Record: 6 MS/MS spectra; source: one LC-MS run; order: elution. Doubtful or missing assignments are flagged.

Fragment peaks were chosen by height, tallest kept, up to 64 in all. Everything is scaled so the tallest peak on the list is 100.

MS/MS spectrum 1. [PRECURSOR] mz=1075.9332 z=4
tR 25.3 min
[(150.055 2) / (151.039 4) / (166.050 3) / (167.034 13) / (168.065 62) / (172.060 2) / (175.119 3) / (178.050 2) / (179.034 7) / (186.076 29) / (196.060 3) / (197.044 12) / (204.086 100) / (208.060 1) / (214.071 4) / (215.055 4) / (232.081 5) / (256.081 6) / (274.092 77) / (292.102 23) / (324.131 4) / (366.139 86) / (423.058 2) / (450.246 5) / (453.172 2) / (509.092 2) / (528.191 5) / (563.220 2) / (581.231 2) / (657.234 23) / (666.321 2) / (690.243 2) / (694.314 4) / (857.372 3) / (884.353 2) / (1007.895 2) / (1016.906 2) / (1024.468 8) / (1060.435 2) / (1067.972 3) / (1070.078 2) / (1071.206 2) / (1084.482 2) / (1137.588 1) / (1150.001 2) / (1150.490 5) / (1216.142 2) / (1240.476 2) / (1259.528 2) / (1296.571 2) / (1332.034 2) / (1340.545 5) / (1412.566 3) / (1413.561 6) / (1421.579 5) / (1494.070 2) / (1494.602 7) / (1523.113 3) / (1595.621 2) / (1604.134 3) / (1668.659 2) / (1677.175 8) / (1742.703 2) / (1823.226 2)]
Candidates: unidentified

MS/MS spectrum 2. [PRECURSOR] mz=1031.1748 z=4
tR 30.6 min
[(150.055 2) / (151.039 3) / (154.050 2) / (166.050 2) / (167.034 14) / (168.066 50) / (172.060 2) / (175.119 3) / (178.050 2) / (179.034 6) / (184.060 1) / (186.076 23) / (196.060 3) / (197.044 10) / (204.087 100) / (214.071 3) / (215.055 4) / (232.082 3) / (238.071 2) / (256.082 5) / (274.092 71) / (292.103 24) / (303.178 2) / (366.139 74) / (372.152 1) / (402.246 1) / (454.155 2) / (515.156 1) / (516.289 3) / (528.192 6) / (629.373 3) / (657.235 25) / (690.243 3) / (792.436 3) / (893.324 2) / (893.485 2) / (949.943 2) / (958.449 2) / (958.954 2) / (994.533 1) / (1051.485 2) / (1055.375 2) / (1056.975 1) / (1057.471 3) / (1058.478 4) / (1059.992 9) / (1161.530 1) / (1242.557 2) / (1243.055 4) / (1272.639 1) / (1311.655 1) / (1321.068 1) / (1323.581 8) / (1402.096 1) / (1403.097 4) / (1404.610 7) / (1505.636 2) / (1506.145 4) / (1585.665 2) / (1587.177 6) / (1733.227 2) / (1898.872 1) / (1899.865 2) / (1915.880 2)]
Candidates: {"QDQC(cam)IYN(HexNAc4Hex5NeuAc2)TTYLNVQR via the M+1 peak": "fairly confident, 90%"}
Modified residues: carbamidomethylation on C4 and an N-glycan of composition HexNAc4Hex5NeuAc2 on N7; Bonds covered: 9 of 14; Residues whose order the peaks leave open: Q1-Q3, C4-N7
What each peak is:
| m/z | ion |
|---|---|
| 175.119 | y1 |
| 303.178 | y2 |
| 402.246 | y3 |
| 516.289 | y4 |
| 629.373 | y5 |
| 792.436 | y6 |
| 893.485 | y7 |
| 994.533 | y8 |
| 372.152 | b3 |
| 515.156 | b4-NH3 |
| 168.066 | oxonium HexNAc-2H2O |
| 186.076 | oxonium HexNAc-H2O |
| 204.087 | oxonium HexNAc |
| 274.092 | oxonium NeuAc-H2O |
| 292.103 | oxonium NeuAc |
| 366.139 | oxonium HexHexNAc |
| 528.192 | oxonium Hex2HexNAc |
| 657.235 | oxonium HexHexNAcNeuAc |
| 958.449 | Y0^2 |
| 1059.992 | Y1^2 |
| 1161.530 | Y2^2 |
| 1242.557 | Y3^2 |
| 1323.581 | Y4^2 |
| 1404.610 | Y5^2 |
| 958.954 | Y0^2 M+1 |
| 1243.055 | Y3^2 M+1 |

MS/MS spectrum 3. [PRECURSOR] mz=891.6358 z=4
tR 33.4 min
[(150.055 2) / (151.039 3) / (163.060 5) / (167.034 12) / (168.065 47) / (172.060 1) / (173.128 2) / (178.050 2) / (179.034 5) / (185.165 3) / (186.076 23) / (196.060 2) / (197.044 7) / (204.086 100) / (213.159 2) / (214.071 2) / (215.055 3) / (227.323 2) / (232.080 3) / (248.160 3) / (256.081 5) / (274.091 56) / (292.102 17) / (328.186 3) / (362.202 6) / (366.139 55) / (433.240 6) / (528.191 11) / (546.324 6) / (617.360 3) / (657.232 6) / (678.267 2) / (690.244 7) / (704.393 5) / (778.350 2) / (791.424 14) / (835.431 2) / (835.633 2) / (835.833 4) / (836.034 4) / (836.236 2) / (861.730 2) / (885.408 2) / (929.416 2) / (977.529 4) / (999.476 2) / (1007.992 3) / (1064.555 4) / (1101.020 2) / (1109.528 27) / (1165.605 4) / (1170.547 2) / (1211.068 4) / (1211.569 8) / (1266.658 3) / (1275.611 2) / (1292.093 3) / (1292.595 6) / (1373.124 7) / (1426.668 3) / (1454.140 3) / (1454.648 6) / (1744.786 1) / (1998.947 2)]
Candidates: {"VIDFN(HexNAc3Hex4NeuAc1)C(cam)TTSSVSSALANTK": "fairly confident, 90%"}
Modified residues: an N-glycan of composition HexNAc3Hex4NeuAc1 on N5 and carbamidomethylation on C6; Precursor error: +0.4 ppm; Bonds covered: 13 of 18; Residues whose order the peaks leave open: V1-I2, F4-C6, S10-V11, T18-K19
What each peak is:
| m/z | ion |
|---|---|
| 248.160 | y2 |
| 362.202 | y3 |
| 433.240 | y4 |
| 546.324 | y5 |
| 617.360 | y6 |
| 704.393 | y7 |
| 791.424 | y8 |
| 977.529 | y10 |
| 1064.555 | y11 |
| 1165.605 | y12 |
| 1266.658 | y13 |
| 213.159 | b2 |
| 328.186 | b3 |
| 185.165 | a2 |
| 168.065 | oxonium HexNAc-2H2O |
| 186.076 | oxonium HexNAc-H2O |
| 204.086 | oxonium HexNAc |
| 274.091 | oxonium NeuAc-H2O |
| 292.102 | oxonium NeuAc |
| 366.139 | oxonium HexHexNAc |
| 528.191 | oxonium Hex2HexNAc |
| 657.232 | oxonium HexHexNAcNeuAc |
| 861.730 | Y3^3 |
| 1007.992 | Y0^2 |
| 1109.528 | Y1^2 |
| 1211.068 | Y2^2 |
| 1292.093 | Y3^2 |
| 1373.124 | Y4^2 |
| 1454.140 | Y5^2 |
| 1211.569 | Y2^2 M+1 |
| 1292.595 | Y3^2 M+1 |
| 1454.648 | Y5^2 M+1 |

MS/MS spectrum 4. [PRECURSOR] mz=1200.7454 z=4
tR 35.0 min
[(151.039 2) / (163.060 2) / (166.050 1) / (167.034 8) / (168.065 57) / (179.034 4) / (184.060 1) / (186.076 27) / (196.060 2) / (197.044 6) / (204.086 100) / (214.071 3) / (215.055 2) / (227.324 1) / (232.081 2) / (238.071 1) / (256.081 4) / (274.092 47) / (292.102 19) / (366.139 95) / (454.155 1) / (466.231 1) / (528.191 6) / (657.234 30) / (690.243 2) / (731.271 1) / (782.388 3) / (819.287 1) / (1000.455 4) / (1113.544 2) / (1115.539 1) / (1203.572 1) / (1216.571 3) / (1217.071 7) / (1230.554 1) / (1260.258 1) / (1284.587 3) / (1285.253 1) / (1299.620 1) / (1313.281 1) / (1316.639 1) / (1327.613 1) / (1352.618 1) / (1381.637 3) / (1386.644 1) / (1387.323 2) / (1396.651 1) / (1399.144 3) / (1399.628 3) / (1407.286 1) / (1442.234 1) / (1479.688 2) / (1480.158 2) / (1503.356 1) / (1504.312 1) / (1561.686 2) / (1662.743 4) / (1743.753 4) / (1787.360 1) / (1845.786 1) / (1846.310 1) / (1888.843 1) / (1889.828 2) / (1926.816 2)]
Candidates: {"TLN(HexNAc5Hex6NeuAc2)QSSDELQLSMGNAM(ox)FVK via the M+1 peak": "fairly confident, 90%"}
Modified residues: an N-glycan of composition HexNAc5Hex6NeuAc2 on N3 and oxidation on M17; Bonds covered: 4 of 19; Residues whose order the peaks leave open: T1-Q10, G14-K20
What each peak is:
| m/z | ion |
|---|---|
| 782.388 | y7 |
| 1000.455 | y9 |
| 1113.544 | y10 |
| 1316.639 | b12 |
| 1299.620 | b12-NH3 |
| 168.065 | oxonium HexNAc-2H2O |
| 186.076 | oxonium HexNAc-H2O |
| 204.086 | oxonium HexNAc |
| 274.092 | oxonium NeuAc-H2O |
| 292.102 | oxonium NeuAc |
| 366.139 | oxonium HexHexNAc |
| 528.191 | oxonium Hex2HexNAc |
| 657.234 | oxonium HexHexNAcNeuAc |
| 1216.571 | Y1^2 |
| 1399.144 | Y3^2 |
| 1480.158 | Y4^2 |
| 1217.071 | Y1^2 M+1 |

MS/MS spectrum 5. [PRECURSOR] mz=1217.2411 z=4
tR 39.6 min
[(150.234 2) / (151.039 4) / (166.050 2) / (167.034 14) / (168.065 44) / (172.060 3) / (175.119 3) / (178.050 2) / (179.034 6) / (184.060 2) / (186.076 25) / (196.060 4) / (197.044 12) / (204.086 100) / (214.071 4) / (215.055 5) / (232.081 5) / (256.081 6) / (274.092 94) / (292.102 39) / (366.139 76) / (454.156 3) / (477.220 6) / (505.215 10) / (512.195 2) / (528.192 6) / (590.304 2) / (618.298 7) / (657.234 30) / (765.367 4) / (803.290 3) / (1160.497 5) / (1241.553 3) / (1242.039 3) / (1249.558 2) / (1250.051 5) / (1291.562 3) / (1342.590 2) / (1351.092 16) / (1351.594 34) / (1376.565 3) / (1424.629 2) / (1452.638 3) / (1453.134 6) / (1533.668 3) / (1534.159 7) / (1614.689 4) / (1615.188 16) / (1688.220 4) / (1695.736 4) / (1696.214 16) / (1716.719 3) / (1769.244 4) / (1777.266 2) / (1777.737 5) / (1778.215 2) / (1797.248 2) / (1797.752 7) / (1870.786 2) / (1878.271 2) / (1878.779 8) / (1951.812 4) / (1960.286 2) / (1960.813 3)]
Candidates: unknown

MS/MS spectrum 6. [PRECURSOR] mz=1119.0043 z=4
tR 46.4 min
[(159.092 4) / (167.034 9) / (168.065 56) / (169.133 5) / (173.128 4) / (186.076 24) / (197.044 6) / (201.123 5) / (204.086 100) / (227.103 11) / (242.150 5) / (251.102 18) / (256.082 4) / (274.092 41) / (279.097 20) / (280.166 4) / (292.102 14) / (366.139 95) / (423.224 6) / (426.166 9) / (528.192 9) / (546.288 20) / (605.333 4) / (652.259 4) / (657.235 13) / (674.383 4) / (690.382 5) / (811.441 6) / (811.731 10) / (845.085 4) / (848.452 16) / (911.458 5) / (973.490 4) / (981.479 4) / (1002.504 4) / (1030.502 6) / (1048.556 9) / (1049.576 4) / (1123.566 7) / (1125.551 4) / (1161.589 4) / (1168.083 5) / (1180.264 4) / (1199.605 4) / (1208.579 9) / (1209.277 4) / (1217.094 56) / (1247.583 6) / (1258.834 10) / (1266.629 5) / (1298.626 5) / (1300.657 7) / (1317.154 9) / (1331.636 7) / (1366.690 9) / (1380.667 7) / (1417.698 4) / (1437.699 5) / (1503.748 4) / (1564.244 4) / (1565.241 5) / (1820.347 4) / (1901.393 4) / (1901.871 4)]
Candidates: unidentified

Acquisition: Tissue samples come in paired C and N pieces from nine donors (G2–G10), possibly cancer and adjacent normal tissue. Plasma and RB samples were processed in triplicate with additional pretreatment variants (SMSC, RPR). Proteins digested either in solution (ISD) or by protein aggregation capture (PAC); optional plasma pretreatments coded SMSC and RPR; LC-MS/MS proteomics. Digestion: trypsin. Ions fragmented via HCD.